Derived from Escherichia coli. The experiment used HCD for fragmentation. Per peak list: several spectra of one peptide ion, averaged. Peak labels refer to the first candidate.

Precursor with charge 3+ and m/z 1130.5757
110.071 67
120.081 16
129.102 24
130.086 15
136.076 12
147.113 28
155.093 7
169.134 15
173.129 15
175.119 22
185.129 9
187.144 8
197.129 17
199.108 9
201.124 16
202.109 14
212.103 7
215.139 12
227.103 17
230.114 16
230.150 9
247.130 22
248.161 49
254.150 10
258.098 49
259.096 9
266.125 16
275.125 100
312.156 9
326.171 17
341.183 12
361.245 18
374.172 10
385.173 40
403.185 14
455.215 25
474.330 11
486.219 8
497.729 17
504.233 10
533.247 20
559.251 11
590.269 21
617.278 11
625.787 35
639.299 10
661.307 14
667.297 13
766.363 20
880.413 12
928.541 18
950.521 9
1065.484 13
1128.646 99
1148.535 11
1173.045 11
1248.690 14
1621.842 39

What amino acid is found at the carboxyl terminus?
The residue is lysine (K).

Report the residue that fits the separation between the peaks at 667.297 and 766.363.
The gap amounts to 99.066; the matching residue is valine (V) at residue mass 99.068.

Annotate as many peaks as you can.
147.113 [y1 +K] | 248.161 [y2 +T] | 361.245 [y3 +I] | 474.330 [y4 +L] | 928.541 [y8] | 275.125 [b2 +HH] | 403.185 [b3 +Q] | 504.233 [b4 +T] | 667.297 [b5 +Y] | 766.363 [b6 +V] | 880.413 [b7 +N] | 497.729 [b8 2+ +N] | 1065.484 [b9 +A] | 533.247 [b9 2+] | 590.269 [b10 2+ +N] | 625.787 [b11 2+ +A] | 661.307 [b12 2+ +A] | 129.102 [y1-H2O] | 130.086 [y1-NH3] | 230.150 [y2-H2O] | 385.173 [b3-H2O] | 486.219 [b4-H2O] | 617.278 [b11-NH3 2+] | 247.130 [a2] | 639.299 [a5] | 169.134 [int. PV-CO] | 185.129 [int. AL] | 187.144 [int. IT-CO] | 197.129 [int. PV] | 199.108 [int. PE-CO] | 212.103 [int. QT-H2O] | 215.139 [int. IT] | 227.103 [int. PE] | 230.114 [int. QT] | 259.096 [int. EE] | 266.125 [int. HQ] | 326.171 [int. PVE] | 374.172 [int. PEF] | 455.215 [int. PVEE] | 559.251 [int. PEFAN] | 110.071 [imm H] | 120.081 [imm F] | 136.076 [imm Y]

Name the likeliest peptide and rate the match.
HHQTYVNNANAALENLPEFANLPVEELITK (prob. 99%)

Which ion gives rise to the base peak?
m/z 275.125, ion b2, the first 2 residues (HH), charge 1+.

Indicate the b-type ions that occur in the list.
b2, b3, b4, b5, b6, b7, b8, b9, b10, b11 and b12.

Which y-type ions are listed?
y1, y2, y3, y4 and y8.

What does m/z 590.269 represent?
It is b10 2+ at m/z 590.269: the first 10 residues (HHQTYVNNAN), charge 2+.